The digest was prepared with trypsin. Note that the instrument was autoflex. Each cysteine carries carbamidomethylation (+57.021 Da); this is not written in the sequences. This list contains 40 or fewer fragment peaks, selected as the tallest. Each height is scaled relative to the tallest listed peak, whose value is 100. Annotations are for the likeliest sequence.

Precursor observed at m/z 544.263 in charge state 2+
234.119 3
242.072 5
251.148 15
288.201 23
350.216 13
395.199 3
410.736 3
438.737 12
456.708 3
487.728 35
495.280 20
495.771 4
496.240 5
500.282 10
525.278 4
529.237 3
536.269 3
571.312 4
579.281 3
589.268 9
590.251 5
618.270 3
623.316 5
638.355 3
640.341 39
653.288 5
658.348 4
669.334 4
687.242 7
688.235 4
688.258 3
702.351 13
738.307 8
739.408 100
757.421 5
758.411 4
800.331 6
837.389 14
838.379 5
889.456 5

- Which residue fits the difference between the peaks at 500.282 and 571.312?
  A residue mass of 71.037, that of alanine (A), matches the observed gap of 71.030.

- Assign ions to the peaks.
  - 739.41: y7-H3PO4
- 640.34: y6-H3PO4
- 487.73: y8(2+)
- 288.20: y2
- 495.28: parent-H3PO4(2+)
- 251.15: b2
- 837.39: y7
- 702.35: b7-H3PO4
- 350.22: b3
- 438.74: y8-H3PO4(2+)
- 500.28: y4
- 738.31: y6
- 800.33: b7
- 571.31: y5

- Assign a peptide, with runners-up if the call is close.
  LHVS(ph)APDLR, very strong, 99%

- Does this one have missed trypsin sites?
  Missed cleavages: none.

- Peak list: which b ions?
  b2, b3 and b7.

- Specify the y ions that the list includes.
  y2, y4, y5, y6, y7 and y8.